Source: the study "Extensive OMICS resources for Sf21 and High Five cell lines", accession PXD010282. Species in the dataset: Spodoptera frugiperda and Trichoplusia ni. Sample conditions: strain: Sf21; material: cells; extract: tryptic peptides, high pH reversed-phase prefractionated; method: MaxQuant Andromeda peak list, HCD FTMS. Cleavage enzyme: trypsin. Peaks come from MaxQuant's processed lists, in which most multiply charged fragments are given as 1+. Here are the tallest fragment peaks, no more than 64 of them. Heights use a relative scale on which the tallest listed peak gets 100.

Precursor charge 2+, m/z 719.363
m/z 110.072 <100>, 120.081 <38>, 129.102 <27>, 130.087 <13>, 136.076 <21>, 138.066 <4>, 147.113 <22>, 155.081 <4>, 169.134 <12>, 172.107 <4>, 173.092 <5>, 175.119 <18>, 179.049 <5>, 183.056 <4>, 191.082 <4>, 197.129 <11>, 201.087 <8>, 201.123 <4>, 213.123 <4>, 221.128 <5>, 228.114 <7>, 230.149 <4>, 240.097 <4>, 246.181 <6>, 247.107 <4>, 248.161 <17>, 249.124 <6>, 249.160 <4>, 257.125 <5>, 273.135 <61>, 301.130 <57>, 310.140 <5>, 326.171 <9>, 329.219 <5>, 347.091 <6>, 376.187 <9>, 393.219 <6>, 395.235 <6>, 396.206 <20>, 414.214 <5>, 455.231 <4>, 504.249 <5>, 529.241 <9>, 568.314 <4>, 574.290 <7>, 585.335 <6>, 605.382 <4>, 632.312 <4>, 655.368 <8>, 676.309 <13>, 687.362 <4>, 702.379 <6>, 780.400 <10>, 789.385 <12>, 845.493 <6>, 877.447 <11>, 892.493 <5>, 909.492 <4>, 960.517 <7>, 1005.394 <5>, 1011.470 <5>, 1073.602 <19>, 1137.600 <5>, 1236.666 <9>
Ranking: {"HYLDFIQQM[Oxidation]VK": 0.99}
PTMs: oxidation on M9
Ions assigned:
110.072  H immonium
273.135  a2
301.130  b2
120.081  F immonium
129.102  y1-18
147.113  y1
136.076  Y immonium
396.206  b3-18
1073.602  y9-64
130.087  y1-17
676.309  b5
1236.666  y10-64
529.241  b4
376.187  y3-17
960.517  y8-64
246.181  y2
845.493  y7-64
585.335  y5-64
393.219  y3
329.219  y3-64
257.125  QQ internal
1137.600  y9
504.249  y4-17
414.214  b3
632.312  y5-17
909.492  y7
687.362  precursor-64(2+)